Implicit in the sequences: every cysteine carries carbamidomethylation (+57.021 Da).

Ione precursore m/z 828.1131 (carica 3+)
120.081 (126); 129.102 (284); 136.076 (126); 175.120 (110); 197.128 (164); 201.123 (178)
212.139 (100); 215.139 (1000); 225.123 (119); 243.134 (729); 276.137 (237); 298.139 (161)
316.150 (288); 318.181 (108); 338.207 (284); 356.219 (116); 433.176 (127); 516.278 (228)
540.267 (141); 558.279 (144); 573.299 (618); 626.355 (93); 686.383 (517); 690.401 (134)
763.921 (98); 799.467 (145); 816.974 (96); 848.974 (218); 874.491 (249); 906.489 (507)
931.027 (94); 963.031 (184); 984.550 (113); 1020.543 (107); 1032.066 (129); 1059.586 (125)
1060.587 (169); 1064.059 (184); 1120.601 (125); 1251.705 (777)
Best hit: EILSDIN(+0.98)GIM(+15.99)KPGLNAILGPTGGGK [99%]
Calculated monoisotopic mass: 2481.3149 Da
Precursor mass error: +1.0 ppm
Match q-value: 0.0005
Order not fixed by the main ion series: E1-I2, G8-I9, P12-L14, N15-A16, P20-K25
Peak annotations:
y1-H2O	129.10
internal-LS	201.12
a2	215.14
b2-H2O	225.12
b2	243.13
internal-M(+15.99)K	276.14
internal-LSD-H2O	298.14
internal-LSD	316.15
b3-H2O	338.21
b3	356.22
internal-N(+0.98)GIM(+15.99)	433.18
y6	516.28
b5-H2O	540.27
b5	558.28
y7	573.30
y14++	626.36
y8	686.38
y15++	690.40
y16++	763.92
y9	799.47
y18-CH4SO++	816.97
y18++	848.97
y19-CH4SO++	874.49
y19++	906.49
y20-CH4SO++	931.03
y20++	963.03
y11	984.55
y21++	1020.54
y22-CH4SO++	1032.07
y22++	1064.06
y23++	1120.60
y14	1251.71

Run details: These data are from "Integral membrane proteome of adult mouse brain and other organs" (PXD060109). Source organism: Mus musculus. Sample conditions: genotype: wild type; material: kidney; extract: integral membrane fraction (carbonate-extracted); time: adult. Proteins were subjected to digestion with trypsin.